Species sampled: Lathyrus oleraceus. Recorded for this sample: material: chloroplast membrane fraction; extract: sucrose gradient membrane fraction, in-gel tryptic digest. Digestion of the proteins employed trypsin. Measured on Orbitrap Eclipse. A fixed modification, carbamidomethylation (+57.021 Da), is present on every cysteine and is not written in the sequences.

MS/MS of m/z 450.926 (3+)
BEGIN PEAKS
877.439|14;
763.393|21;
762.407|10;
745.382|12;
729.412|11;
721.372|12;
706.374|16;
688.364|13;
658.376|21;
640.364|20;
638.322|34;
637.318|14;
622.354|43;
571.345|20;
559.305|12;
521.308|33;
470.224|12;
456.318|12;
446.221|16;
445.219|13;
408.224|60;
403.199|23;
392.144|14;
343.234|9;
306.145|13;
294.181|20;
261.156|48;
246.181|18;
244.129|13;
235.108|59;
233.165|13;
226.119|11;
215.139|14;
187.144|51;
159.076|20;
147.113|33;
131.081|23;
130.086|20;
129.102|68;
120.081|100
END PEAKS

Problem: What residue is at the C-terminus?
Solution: Lysine, symbol K.

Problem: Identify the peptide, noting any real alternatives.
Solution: KITIDSATLFNK, 0.99

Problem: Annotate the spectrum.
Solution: 120.081 is Imm-F, 129.102 is y1-H2O, 130.086 is y1-NH3, 131.081 is y2²⁺, 147.113 is y1, 159.076 is int. SA, 187.144 is int. IT-CO, 215.139 is int. IT, 244.129 is y2-NH3, 261.156 is y2, 343.234 is b3, 408.224 is y3, 456.318 is b4, 521.308 is y4, 571.345 is b5, 622.354 is y5, 640.364 is b6-H2O, 658.376 is b6, 729.412 is b7, 762.407 is y7-H2O, 763.393 is y7-NH3, 877.439 is y8-H2O

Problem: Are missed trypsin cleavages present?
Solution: 1, on the C-terminal side of K1.

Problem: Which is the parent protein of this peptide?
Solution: 1-deoxy-D-xylulose-5-phosphate reductoisomerase (KIW84_046107, A0A9D4XM75, Pisum sativum), residues 281 to 292.

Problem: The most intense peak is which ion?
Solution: Assignment for m/z 120.081: Imm-F, i.e. the immonium ion of phenylalanine.